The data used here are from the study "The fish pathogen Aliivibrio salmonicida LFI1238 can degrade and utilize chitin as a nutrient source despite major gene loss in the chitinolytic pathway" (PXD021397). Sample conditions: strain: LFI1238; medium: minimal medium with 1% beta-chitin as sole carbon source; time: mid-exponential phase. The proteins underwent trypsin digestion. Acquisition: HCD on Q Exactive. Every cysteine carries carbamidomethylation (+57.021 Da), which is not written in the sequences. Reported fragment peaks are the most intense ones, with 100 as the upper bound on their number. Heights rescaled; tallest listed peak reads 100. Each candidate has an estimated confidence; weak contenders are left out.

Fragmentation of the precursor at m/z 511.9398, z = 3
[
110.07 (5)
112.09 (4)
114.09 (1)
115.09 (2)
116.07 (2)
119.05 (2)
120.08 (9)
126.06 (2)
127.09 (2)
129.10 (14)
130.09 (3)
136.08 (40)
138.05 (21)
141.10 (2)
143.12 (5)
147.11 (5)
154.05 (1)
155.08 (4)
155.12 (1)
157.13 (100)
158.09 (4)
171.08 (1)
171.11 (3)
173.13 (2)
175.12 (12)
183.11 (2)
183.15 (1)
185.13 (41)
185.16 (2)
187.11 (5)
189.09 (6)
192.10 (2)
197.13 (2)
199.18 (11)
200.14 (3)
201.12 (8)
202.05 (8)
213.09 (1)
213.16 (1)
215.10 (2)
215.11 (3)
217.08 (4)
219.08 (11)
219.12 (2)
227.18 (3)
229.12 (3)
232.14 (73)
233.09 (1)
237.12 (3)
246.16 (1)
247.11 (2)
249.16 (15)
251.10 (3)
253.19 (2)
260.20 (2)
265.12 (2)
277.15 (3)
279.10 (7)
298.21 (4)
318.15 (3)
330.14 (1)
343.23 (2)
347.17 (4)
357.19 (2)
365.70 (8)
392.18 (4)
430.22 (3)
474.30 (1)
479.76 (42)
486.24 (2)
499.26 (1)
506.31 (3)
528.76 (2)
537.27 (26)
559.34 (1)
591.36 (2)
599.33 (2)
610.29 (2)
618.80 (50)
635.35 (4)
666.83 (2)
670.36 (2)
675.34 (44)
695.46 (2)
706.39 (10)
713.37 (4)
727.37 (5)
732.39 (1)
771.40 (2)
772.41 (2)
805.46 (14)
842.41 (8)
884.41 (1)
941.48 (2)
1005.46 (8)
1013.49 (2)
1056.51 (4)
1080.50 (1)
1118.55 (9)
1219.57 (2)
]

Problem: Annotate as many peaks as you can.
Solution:
ion	m/z
y1	175.12
y2	232.14
y3	347.17
y6++	365.70
y7++	430.22
y8++	479.76
y9++	537.27
y10++	618.80
y11++	675.34
b2	185.13
b3	298.21
y1-NH3	158.09
y2-NH3	215.11
y3-NH3	330.14
y4-NH3	486.24
y5-NH3	599.33
y6-NH3	713.37
y6-NH3++	357.19
y7-NH3	842.41
y8-NH3	941.48
y9-NH3	1056.51
y9-NH3++	528.76
y10-NH3	1219.57
y10-NH3++	610.29
y11-NH3++	666.83
a2	157.13
internal DV-CO	187.11
internal II-CO	199.18
internal VE-CO	201.12
internal DV	215.10
internal II	227.18
internal VE	229.12
internal IY-CO	249.16
internal YD-CO	251.10
internal IY	277.15
internal YD	279.10
internal IYD	392.18
internal NLRD	499.26
R-NH3 immonium	112.09
Y immonium	136.08

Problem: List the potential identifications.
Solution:
* AIIYDVENLRDGR (0.99)
Further peaks fit a co-eluting peptide: AM(+15.99)VAEFLAR [z=2] - b2 219.08, y2 246.16, b3 318.15, y4 506.31, y5 635.35, y6 706.39, y7 805.46